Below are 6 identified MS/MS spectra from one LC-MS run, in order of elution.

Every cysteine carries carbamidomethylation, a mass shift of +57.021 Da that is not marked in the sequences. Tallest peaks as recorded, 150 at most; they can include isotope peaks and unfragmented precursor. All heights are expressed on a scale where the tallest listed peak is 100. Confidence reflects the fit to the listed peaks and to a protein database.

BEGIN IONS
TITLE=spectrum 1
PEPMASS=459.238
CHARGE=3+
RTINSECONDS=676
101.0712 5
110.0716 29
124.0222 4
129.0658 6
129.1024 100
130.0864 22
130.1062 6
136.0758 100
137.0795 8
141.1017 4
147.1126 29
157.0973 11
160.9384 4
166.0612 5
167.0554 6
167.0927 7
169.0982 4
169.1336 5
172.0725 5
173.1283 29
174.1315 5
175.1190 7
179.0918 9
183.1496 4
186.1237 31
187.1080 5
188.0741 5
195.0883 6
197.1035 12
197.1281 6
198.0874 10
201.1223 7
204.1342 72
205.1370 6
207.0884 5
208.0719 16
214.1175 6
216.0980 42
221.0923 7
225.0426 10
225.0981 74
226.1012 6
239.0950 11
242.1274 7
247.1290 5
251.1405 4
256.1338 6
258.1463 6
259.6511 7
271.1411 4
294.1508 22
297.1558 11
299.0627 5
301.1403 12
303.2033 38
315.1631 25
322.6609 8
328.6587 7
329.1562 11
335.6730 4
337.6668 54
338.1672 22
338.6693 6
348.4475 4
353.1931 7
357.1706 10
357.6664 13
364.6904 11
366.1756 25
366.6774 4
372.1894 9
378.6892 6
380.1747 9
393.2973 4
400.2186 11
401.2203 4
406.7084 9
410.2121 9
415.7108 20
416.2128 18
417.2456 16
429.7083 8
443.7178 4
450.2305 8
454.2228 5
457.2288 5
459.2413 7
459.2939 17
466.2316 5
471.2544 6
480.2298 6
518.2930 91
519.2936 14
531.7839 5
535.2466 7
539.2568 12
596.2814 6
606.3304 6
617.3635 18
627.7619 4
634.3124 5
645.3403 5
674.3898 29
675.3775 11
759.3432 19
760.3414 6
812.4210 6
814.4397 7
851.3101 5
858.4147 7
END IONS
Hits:
* VGGTSEVEVNEKK | high
Matched peaks:
- 129.10: a2
- 130.09: y1-NH3
- 130.11: a2 13C
- 147.11: y1
- 157.10: b2
- 186.12: a3
- 198.09: int(GGT-H2O)
- 214.12: b3
- 216.10: int(GGT)
- 251.14: y4-NH3²⁺
- 259.65: y4²⁺
- 297.16: b4-H2O
- 315.16: b4
- 372.19: int(NEK)
- 457.23: int(EVEV)
- 459.24: p³⁺
- 471.25: int(VNEK)
- 518.29: y4
- 519.29: y4 13C
- 617.36: y5
- 759.34: b8
- 760.34: b8 13C
- 858.41: b9

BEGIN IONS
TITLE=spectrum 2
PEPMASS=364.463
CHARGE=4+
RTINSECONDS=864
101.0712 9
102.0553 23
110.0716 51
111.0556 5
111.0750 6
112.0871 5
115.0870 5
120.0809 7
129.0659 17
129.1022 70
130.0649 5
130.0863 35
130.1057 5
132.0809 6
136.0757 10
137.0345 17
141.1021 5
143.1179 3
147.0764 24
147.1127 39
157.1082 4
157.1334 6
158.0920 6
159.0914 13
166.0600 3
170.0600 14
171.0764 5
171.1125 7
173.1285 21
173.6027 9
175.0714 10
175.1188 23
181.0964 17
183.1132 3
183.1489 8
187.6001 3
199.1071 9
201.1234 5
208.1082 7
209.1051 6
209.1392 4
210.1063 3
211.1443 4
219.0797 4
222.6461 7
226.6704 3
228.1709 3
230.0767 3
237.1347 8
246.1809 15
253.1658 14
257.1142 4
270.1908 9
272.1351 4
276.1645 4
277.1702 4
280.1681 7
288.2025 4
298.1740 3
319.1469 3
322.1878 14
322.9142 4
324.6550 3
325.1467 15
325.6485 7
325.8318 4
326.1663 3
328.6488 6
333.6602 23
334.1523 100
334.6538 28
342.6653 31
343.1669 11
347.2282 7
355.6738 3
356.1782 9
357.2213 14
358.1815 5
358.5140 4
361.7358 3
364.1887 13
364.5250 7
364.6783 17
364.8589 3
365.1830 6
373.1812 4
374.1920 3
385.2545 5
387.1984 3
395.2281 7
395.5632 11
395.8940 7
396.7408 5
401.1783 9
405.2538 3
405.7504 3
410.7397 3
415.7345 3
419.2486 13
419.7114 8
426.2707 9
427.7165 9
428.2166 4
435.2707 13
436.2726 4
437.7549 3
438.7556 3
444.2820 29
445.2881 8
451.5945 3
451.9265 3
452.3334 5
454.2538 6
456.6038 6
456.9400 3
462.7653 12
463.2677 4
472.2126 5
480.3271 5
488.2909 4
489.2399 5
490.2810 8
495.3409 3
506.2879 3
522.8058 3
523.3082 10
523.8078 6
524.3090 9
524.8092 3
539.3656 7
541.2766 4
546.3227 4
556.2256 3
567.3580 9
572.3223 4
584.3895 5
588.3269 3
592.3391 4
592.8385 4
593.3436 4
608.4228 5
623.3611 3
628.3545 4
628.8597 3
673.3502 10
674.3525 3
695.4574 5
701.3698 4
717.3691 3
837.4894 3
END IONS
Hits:
* SSLRPLKNDPTVK | very high
Matched peaks:
- 112.09: R-NH3 immonium
- 129.10: y1-H2O
- 130.09: y1-NH3
- 130.11: y1-H2O 13C
- 147.08: a2
- 147.11: y1
- 175.07: b2
- 222.65: y4²⁺
- 228.17: y2-H2O
- 246.18: y2
- 347.23: y3
- 426.27: y4-H2O
- 444.28: y4
- 445.29: y4 13C
- 456.60: y12³⁺
- 456.94: y12³⁺ 13C
- 673.35: y6
- 674.35: y6 13C

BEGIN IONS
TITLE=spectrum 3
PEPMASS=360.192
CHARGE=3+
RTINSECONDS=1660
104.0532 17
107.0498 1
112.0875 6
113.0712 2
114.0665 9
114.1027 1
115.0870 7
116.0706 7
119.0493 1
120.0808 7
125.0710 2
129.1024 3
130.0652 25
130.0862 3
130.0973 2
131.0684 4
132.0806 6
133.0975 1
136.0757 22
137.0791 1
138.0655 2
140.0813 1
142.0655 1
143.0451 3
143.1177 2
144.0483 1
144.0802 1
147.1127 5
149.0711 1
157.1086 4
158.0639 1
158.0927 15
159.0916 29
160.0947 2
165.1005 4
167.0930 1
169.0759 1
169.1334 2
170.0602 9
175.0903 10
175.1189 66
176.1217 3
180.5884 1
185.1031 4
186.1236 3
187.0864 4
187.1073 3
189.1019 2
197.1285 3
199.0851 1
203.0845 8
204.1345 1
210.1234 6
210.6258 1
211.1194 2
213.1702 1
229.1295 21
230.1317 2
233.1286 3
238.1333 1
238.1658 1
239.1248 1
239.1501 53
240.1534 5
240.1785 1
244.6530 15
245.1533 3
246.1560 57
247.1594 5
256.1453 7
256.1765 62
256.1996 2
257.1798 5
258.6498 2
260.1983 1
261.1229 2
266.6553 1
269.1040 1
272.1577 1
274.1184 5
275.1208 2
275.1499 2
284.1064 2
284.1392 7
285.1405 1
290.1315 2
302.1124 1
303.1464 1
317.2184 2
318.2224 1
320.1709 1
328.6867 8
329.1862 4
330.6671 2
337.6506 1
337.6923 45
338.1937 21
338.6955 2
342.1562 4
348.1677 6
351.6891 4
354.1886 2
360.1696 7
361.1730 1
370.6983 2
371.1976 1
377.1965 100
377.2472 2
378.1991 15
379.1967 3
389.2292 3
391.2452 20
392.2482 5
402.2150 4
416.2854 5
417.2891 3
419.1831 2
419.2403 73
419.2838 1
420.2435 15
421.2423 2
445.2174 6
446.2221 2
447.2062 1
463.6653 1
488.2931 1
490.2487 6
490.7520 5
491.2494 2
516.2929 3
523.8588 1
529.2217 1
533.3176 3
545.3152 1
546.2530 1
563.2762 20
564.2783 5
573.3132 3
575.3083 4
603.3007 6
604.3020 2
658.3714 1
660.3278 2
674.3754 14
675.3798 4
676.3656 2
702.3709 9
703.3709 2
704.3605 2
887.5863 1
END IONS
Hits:
* VRYPWMAR | very high
Matched peaks:
- 104.05: M immonium
- 112.09: R-NH3 immonium
- 120.08: b2-NH3²⁺
- 136.08: Y immonium
- 137.08: Y immonium 13C
- 157.11: y1-H2O
- 158.09: y1-NH3
- 159.09: W immonium
- 160.09: W immonium 13C
- 175.09: int(MA-CO)
- 175.12: y1
- 176.12: y1 13C
- 180.59: y3-NH3²⁺
- 189.10: y3²⁺
- 203.08: int(MA)
- 210.12: b3²⁺
- 210.63: b3²⁺ 13C
- 229.13: y2-NH3
- 230.13: y2-NH3 13C
- 233.13: int(YP-CO)
- 238.17: b2-H2O
- 239.15: b2-NH3
- 240.15: b2-NH3 13C
- 246.16: y2
- 247.16: y2 13C
- 256.15: int(PW-CO)
- 256.18: b2
- 257.18: b2 13C
- 258.65: b4²⁺
- 261.12: int(YP)
- 284.14: int(PW)
- 285.14: int(PW) 13C
- 320.17: int(RY)
- 330.67: y5²⁺
- 351.69: b5²⁺
- 354.19: p-H2O³⁺
- 377.20: y3
- 378.20: y3 13C
- 391.25: a3
- 392.25: a3 13C
- 402.22: b3-NH3
- 419.24: b3
- 420.24: b3 13C
- 490.25: y7²⁺
- 490.75: y7²⁺ 13C
- 491.25: y7²⁺ 13C2
- 516.29: b4
- 546.25: y4-NH3
- 563.28: y4
- 564.28: y4 13C
- 603.30: int(RYPW)
- 604.30: int(RYPW) 13C
- 660.33: y5
- 674.38: a5
- 675.38: a5 13C
- 702.37: b5
- 703.37: b5 13C

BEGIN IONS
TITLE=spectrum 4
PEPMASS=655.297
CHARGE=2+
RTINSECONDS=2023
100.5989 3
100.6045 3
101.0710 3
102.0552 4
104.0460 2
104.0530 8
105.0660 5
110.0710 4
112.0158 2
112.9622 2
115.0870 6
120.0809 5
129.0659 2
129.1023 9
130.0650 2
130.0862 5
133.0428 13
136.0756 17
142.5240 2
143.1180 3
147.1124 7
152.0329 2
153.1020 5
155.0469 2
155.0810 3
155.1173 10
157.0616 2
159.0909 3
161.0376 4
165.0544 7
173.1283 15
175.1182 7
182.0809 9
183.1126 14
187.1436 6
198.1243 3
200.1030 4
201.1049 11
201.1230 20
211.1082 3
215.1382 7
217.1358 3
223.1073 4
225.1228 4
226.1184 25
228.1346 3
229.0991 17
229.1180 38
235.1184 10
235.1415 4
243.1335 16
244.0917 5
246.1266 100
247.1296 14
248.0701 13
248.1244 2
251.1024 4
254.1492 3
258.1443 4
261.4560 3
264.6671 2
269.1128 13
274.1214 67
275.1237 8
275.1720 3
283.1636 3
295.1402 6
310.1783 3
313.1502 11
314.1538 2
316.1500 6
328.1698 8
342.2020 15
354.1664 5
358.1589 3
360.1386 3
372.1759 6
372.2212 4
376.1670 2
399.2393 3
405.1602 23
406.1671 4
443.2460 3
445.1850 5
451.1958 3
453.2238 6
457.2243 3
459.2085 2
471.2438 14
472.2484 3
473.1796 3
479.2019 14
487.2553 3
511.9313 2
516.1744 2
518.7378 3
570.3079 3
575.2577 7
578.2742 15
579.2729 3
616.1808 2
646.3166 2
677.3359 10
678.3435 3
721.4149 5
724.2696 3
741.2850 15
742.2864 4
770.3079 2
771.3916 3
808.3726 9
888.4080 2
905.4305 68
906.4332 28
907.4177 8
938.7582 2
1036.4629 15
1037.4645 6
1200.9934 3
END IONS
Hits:
* CLMPMVVGSCR | very high
Matched peaks:
- 104.05: M immonium
- 133.04: a1
- 175.12: y1
- 246.13: a2
- 247.13: a2 13C
- 274.12: b2
- 275.12: b2 13C
- 328.17: int(PMV)
- 360.14: int(MPM)
- 405.16: b3
- 406.17: b3 13C
- 453.22: y8²⁺
- 459.21: int(MPMV)
- 479.20: y4
- 518.74: y9²⁺
- 578.27: y5
- 579.27: y5 13C
- 677.34: y6
- 678.34: y6 13C
- 808.37: y7
- 888.41: b8
- 905.43: y8
- 906.43: y8 13C
- 1036.46: y9
- 1037.46: y9 13C

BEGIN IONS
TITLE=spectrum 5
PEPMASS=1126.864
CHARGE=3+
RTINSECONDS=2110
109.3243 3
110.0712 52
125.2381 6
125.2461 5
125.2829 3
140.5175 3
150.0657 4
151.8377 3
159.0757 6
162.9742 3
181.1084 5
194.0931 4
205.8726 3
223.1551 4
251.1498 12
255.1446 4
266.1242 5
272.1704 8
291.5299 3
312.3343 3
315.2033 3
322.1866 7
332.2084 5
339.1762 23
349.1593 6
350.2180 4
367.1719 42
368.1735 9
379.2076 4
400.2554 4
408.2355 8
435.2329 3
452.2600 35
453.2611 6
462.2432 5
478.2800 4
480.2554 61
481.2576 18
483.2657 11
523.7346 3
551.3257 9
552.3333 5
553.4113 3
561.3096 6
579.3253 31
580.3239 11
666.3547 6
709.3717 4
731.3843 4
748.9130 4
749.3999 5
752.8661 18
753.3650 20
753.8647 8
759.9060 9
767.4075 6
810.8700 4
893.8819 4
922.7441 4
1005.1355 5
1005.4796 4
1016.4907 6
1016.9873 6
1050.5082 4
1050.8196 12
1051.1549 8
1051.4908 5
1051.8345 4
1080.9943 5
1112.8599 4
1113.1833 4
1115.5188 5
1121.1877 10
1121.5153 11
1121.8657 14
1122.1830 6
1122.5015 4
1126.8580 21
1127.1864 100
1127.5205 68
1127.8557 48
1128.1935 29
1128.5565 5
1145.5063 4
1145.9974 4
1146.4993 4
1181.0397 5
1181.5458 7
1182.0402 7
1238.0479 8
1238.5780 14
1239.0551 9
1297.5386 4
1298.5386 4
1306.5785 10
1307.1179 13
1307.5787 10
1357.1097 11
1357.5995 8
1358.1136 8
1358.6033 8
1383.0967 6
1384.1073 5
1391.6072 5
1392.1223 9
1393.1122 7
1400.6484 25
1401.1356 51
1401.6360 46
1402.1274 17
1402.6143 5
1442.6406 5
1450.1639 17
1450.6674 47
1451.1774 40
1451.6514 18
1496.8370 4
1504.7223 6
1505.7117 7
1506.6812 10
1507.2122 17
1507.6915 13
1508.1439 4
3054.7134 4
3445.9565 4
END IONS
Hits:
* TGAHLVSTHNAEENNALDEFTQWSSRPNPR | high
Matched peaks:
- 110.07: H immonium
- 159.08: b2
- 223.16: int(HL-CO)
- 251.15: int(HL)
- 255.14: y2-NH3
- 266.12: int(GAH)
- 272.17: y2
- 322.19: int(AHL)
- 339.18: a4
- 349.16: b4-H2O
- 350.22: int(HLV)
- 367.17: b4
- 368.17: b4 13C
- 379.21: int(GAHL)
- 452.26: a5
- 453.26: a5 13C
- 462.24: b5-H2O
- 480.26: b5
- 481.26: b5 13C
- 483.27: y4
- 551.33: a6
- 552.33: a6 13C
- 561.31: b6-H2O
- 579.33: b6
- 580.32: b6 13C
- 666.35: b7
- 709.37: y6-NH3
- 749.40: b8-H2O
- 752.87: y12²⁺
- 753.37: y12²⁺ 13C
- 753.86: y12²⁺ 13C2
- 767.41: b8
- 1016.49: y17²⁺
- 1016.99: y17²⁺ 13C
- 1080.99: y18²⁺
- 1121.19: p-NH3³⁺
- 1121.52: p-NH3³⁺ 13C
- 1126.86: p³⁺
- 1145.51: y19²⁺
- 1181.04: y20²⁺
- 1181.55: y20²⁺ 13C
- 1182.04: y20²⁺ 13C2
- 1238.05: y21²⁺
- 1306.58: y22²⁺
- 1357.11: y23²⁺
- 1391.61: y24-H2O²⁺
- 1392.12: y24-NH3²⁺
- 1400.65: y24²⁺
- 1450.16: y25²⁺
- 1450.67: y25²⁺ 13C
- 1451.18: y25²⁺ 13C2
- 1504.72: y12
- 1506.68: y26²⁺

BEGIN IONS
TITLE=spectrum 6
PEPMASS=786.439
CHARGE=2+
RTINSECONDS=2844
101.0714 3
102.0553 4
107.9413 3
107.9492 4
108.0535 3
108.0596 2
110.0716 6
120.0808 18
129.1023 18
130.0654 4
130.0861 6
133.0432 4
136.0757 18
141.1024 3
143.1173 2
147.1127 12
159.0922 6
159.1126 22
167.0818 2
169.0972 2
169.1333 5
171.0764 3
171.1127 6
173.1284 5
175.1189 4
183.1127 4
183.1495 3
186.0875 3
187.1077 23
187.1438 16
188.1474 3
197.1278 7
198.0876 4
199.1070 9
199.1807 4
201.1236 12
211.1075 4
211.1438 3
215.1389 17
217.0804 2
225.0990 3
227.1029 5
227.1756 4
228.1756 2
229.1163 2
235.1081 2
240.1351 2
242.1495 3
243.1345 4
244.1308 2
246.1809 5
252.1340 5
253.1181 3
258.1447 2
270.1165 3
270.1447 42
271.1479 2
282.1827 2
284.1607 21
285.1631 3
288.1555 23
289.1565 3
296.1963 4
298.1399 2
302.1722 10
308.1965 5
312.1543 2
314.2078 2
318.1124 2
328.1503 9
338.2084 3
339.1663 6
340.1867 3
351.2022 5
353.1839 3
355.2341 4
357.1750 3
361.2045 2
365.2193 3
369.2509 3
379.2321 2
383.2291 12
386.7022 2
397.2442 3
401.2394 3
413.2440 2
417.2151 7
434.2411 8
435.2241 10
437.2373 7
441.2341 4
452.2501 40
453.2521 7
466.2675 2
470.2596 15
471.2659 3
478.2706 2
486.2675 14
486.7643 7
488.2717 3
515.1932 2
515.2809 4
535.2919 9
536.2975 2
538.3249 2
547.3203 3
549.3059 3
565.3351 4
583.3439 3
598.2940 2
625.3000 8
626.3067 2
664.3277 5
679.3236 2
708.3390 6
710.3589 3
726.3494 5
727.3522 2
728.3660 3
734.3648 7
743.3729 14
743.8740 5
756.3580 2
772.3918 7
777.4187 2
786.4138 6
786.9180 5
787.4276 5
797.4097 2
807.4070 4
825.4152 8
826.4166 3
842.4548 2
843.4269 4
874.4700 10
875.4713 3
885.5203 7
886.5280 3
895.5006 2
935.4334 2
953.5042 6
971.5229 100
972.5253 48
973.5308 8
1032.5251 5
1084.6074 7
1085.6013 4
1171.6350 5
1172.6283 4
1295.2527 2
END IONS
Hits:
* SVTLSLPPLEGMTVK | very high
Matched peaks:
- 102.06: E immonium
- 129.10: y1-H2O
- 130.09: y1-NH3
- 147.11: y1
- 159.11: a2
- 169.10: b2-H2O
- 187.11: b2
- 246.18: y2
- 270.14: b3-H2O
- 271.15: b3-H2O 13C
- 284.16: int(TLS-H2O)
- 285.16: int(TLS-H2O) 13C
- 288.16: b3
- 289.16: b3 13C
- 296.20: int(VTL-H2O)
- 302.17: int(TLS)
- 308.20: int(LPP)
- 314.21: int(VTL)
- 318.11: int(EGM)
- 340.19: int(PLE)
- 383.23: b4-H2O
- 401.24: b4
- 437.24: int(PPLE)
- 470.26: b5-H2O
- 471.27: b5-H2O 13C
- 478.27: y4
- 486.27: y9²⁺
- 488.27: b5
- 535.29: y5
- 536.30: y5 13C
- 583.34: b6-H2O
- 625.30: int(PPLEGM)
- 626.31: int(PPLEGM) 13C
- 664.33: y6
- 777.42: y7
- 874.47: y8
- 875.47: y8 13C
- 953.50: y9-H2O
- 971.52: y9
- 972.53: y9 13C
- 973.53: y9 13C2
- 1084.61: y10
- 1085.60: y10 13C
- 1171.64: y11
- 1172.63: y11 13C

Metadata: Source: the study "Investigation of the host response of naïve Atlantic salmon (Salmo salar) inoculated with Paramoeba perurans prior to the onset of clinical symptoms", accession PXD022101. The sample was taken from Salmo salar. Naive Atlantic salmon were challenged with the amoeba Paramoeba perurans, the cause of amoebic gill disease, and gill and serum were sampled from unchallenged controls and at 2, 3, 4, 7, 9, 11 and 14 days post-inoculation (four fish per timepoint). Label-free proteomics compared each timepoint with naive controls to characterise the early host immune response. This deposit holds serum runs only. Sample conditions: material: blood serum. The sample was digested using trypsin. Instrument and fragmentation method: Q Exactive, HCD.